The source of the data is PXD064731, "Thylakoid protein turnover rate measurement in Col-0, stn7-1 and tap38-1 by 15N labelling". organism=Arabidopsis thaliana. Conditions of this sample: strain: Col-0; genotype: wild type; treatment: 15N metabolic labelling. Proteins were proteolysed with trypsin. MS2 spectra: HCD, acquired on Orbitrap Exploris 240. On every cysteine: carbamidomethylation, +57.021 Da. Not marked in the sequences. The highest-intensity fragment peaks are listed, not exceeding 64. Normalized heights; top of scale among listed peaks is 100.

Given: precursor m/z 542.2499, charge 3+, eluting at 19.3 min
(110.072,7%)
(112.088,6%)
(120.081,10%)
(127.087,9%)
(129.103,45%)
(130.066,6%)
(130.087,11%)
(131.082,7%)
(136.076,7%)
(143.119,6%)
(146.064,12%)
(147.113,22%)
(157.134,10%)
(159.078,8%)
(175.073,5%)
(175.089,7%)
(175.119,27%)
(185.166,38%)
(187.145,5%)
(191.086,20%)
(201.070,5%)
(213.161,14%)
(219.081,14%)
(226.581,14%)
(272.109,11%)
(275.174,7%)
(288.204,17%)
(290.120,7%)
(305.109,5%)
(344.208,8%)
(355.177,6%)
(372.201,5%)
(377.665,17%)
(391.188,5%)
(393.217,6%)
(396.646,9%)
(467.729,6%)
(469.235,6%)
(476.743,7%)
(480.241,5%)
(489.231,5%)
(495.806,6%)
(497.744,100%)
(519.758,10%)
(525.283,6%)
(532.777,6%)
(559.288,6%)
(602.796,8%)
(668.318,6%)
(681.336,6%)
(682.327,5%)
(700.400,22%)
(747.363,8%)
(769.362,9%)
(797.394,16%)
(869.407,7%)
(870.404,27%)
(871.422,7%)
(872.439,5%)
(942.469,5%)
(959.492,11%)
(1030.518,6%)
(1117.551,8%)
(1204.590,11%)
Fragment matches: {"y1": 147.113, "y8": 872.439, "y9": 959.492, "y9²⁺": 480.241, "y10": 1030.518, "y11": 1117.551, "y11²⁺": 559.288, "y12": 1204.590, "y12²⁺": 602.796, "y13²⁺": 668.318, "y15²⁺": 747.363, "b2": 219.081, "b3": 290.120, "y1-H2O": 129.103, "y1-NH3": 130.087, "y9-NH3": 942.469, "b2-H2O": 201.070, "b3-H2O": 272.109, "a2": 191.086}
Proposed sequence: MSAMSSASDNASD(-h2o)LKK - 35% or MSAMSSASD(-h2o)NASDLKK - 35% or MSAMSSASDNAS(-h2o)DLKK - 10%
The site of the modification is ambiguous.
Measured neutral mass: 1623.728 Da